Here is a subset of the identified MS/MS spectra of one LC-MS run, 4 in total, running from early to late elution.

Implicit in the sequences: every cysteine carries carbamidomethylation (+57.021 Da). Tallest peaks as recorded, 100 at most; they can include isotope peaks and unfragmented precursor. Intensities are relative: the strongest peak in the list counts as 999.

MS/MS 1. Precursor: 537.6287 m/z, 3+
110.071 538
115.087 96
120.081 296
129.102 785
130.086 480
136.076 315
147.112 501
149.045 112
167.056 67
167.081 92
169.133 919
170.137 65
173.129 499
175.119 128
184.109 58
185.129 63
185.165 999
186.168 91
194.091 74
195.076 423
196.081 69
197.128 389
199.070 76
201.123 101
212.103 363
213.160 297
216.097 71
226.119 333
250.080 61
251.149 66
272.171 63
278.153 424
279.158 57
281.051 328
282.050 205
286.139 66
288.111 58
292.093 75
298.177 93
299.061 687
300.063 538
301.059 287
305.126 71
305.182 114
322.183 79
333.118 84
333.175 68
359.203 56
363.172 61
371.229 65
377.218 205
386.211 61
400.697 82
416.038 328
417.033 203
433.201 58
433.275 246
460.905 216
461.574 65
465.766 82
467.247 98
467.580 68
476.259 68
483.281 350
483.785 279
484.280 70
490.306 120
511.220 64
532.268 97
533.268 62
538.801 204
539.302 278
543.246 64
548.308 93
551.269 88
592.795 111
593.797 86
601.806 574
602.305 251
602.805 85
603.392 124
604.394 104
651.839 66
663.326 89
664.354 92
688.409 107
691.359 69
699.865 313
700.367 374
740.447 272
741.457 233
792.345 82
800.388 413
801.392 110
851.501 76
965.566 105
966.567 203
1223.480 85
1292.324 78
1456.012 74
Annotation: 147.112 [y1 +K] | 305.182 [y3 +GT] | 433.275 [y4 +K] | 548.308 [y5 +D] | 663.326 [y6 +D] | 800.388 [y7 +H] | 400.697 [y7 2+] | 601.806 [y11 2+] | 699.865 [y13 2+ +PV] | 213.160 [b2 +IV] | 129.102 [y1-H2O] | 130.086 [y1-NH3] | 592.795 [y11-H2O 2+] | 691.359 [y13-NH3 2+] | 465.766 [b9-H2O 2+] | 185.165 [a2] | 298.177 [int PVT] | 110.071 [imm H] | 186.168 [a2 M+1] | 602.305 [y11 2+ M+1] | 602.805 [y11 2+ M+2] | 700.367 [y13 2+ M+1] | 801.392 [y7 M+1]
Proposed peptides:
* IVPVTTTVHDDKGTK, 99%
Mods: none
Elemental formula: C70H119N19O24
Taxon: Homo sapiens

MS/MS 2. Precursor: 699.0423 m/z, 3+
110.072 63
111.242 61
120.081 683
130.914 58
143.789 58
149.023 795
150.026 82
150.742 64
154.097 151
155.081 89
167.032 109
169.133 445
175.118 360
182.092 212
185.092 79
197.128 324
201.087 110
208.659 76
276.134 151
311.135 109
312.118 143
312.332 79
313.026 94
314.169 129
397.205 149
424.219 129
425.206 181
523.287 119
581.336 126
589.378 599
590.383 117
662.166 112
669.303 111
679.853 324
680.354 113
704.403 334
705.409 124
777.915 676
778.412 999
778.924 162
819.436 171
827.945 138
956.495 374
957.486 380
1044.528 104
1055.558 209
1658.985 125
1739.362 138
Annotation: 175.118 [y1 +R] | 589.378 [y5] | 704.403 [y6 +D] | 819.436 [y7 +D] | 956.495 [y8 +H] | 1055.558 [y9 +V] | 679.853 [y12 2+ +TTT] | 777.915 [y14 2+ +PV] | 182.092 [b2-H2O] | 311.135 [b3-H2O] | 312.118 [b3-NH3] | 424.219 [b4-H2O] | 425.206 [b4-NH3] | 523.287 [b5-H2O] | 169.133 [int VP-CO] | 197.128 [int VP] | 201.087 [int AE] | 314.169 [int AEI] | 110.072 [imm H] | 590.383 [y5 M+1] | 680.354 [y12 2+ M+1] | 705.409 [y6 M+1] | 778.412 [y14 2+ M+1]
Proposed peptides:
* QAEIVPVTTTVHDDKGTKR, 90%
Mods: none
Elemental formula: C89H151N27O31
Taxon: Homo sapiens

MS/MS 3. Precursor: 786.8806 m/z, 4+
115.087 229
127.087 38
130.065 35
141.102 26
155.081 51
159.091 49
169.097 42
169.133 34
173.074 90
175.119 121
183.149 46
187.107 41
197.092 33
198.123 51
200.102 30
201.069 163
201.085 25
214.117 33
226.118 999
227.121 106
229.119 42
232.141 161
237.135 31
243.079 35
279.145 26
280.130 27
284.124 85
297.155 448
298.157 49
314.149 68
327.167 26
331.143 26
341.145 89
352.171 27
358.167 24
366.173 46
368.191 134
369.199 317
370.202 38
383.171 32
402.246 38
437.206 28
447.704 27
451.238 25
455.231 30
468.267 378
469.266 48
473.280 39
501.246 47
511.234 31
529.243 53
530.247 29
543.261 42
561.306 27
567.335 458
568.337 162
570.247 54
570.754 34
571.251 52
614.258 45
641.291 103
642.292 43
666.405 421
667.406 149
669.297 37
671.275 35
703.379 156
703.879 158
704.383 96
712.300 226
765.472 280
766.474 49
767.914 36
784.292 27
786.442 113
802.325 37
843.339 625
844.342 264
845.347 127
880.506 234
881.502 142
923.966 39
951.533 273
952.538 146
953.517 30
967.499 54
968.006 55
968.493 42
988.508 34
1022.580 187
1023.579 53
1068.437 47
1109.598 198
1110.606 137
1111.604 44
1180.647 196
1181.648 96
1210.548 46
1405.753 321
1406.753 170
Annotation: 175.119 [y1 +R] | 232.141 [y2 +G] | 369.199 [y3 +H] | 468.267 [y4 +V] | 567.335 [y5 +V] | 666.405 [y6 +V] | 765.472 [y7 +V] | 880.506 [y8 +D] | 951.533 [y9 +A] | 1022.580 [y10 +A] | 1109.598 [y11 +S] | 1180.647 [y12 +A] | 1405.753 [y14 +PQ] | 703.379 [y14 2+] | 352.171 [y3-NH3] | 451.238 [y4-NH3] | 141.102 [int AP-CO] | 169.097 [int AP] | 198.123 [int PQ-CO] | 200.102 [int QA] | 226.118 [int PQ] | 237.135 [int VH] | 297.155 [int PQA] | 368.191 [int PQAA] | 159.091 [imm W] | 227.121 [int PQ M+1] | 298.157 [int PQA M+1] | 370.202 [y3 M+1] | 469.266 [y4 M+1] | 568.337 [y5 M+1] | 667.406 [y6 M+1] | 703.879 [y14 2+ M+1] | 704.383 [y14 2+ M+2] | 766.474 [y7 M+1] | 881.502 [y8 M+1] | 952.538 [y9 M+1] | 1023.579 [y10 M+1] | 1110.606 [y11 M+1] | 1111.604 [y11 M+2] | 1181.648 [y12 M+1] | 1406.753 [y14 M+1]
Proposed peptides:
* [+42.0106]-PADSGWMPQAAPCLSGAPQASAADVVVVHGR, 90%
Mods: acetylation on the N-terminus
Elemental formula: C135H210N40O43S2
Taxon: Homo sapiens

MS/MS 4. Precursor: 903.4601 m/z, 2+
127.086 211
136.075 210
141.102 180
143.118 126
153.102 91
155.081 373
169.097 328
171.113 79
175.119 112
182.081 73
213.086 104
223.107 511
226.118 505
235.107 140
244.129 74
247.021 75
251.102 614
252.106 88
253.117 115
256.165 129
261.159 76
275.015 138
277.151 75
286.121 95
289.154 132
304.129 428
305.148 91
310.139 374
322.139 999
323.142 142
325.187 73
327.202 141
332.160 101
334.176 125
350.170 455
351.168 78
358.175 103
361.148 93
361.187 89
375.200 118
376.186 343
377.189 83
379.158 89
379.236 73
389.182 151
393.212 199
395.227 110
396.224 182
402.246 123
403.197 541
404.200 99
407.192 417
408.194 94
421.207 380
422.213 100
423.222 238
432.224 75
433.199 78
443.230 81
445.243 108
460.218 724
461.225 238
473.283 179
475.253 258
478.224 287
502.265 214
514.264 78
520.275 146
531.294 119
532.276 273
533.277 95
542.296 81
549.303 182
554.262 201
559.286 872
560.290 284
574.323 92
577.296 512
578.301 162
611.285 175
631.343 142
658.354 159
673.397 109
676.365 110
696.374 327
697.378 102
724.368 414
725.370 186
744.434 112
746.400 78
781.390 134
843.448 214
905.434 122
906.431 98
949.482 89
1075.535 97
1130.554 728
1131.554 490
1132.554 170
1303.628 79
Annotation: 182.081 [y1 +Y] | 253.117 [y2 +A] | 350.170 [y3 +P] | 407.192 [y4 +G] | 1130.554 [y11] | 251.102 [b2 +SY] | 322.139 [b3 +A] | 421.207 [b4 +V] | 520.275 [b5 +V] | 577.296 [b6 +G] | 676.365 [b7 +V] | 235.107 [y2-H2O] | 332.160 [y3-H2O] | 389.182 [y4-H2O] | 304.129 [b3-H2O] | 403.197 [b4-H2O] | 502.265 [b5-H2O] | 559.286 [b6-H2O] | 658.354 [b7-H2O] | 223.107 [a2] | 393.212 [a4] | 549.303 [a6] | 226.118 [int GPA] | 256.165 [int VVG] | 310.139 [int PPD] | 325.187 [int GIGP] | 327.202 [int AVVG] | 334.176 [int YAV] | 423.222 [int PPDI] | 554.262 [int PPDIM] | 611.285 [int PPDIMG] | 136.075 [imm Y] | 252.106 [b2 M+1] | 323.142 [b3 M+1] | 404.200 [b4-H2O M+1] | 408.194 [y4 M+1] | 422.213 [b4 M+1] | 560.290 [b6-H2O M+1] | 578.301 [b6 M+1] | 1131.554 [y11 M+1] | 1132.554 [y11 M+2]
Proposed peptides:
* SYAVVGVPPDIMGIGPAY, 95%
Mods: none
Elemental formula: C84H128N18O24S
Taxon: Homo sapiens

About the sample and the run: Material from Homo sapiens was analysed. The fragmentation method was HCD.